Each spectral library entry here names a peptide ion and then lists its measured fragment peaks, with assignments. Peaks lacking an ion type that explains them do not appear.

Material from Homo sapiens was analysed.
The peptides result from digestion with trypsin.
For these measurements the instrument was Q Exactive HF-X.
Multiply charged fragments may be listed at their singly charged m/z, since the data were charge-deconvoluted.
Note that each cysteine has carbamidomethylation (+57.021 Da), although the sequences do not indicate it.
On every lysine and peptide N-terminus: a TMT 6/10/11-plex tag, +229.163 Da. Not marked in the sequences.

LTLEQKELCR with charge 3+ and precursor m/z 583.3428
101.0712	10	immonium Q
102.0552	23	immonium E
112.0872	10	immonium R-NH3
133.0434	5	immonium C(cam)
158.0929	14	y1-NH3
175.1195	61	y1
230.1710	100	intact tag
315.2603	14	a1
318.1235	6	y2-NH3
343.2553	18	b1
444.3032	12	b2
448.2347	8	y3
557.3878	7	b3
686.4310	8	b4
1062.5957	5	y6
1171.7485	10	b6
1300.7927	15	b7
1413.8781	6	b8
How sure: 99%